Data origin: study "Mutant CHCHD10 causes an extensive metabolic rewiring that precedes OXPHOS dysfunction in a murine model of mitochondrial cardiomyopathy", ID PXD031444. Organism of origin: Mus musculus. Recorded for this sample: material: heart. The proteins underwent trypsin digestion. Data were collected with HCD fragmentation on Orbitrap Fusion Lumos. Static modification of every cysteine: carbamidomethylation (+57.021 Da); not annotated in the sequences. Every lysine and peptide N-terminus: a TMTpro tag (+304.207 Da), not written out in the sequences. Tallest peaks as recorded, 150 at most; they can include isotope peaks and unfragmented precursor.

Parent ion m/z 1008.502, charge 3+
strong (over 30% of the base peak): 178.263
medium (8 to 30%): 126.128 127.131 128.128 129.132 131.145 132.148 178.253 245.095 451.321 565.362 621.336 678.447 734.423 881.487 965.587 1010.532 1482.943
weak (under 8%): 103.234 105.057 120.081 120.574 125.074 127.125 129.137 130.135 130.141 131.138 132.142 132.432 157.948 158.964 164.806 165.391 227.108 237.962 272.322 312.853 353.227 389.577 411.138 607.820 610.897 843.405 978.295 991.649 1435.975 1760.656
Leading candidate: NMALFEEEMDSNPM(ox)VSSLLNK (0.45); else NMALFEEEM(ox)DSNPMVSSLLNK (0.45)
Interpreted peaks under the best match: 451.321 y(1), 565.362 y(2), 678.447 y(3), 965.587 y(6), 621.336 b(3), 734.423 b(4), 881.487 b(5), 1010.532 b(6), 120.081 immonium F, 126.128 tag reporter, 127.125 tag reporter, 127.131 tag reporter, 128.128 tag reporter, 129.132 tag reporter, 129.137 tag reporter, 130.135 tag reporter, 130.141 tag reporter, 131.138 tag reporter, 131.145 tag reporter, 132.142 tag reporter, 132.148 tag reporter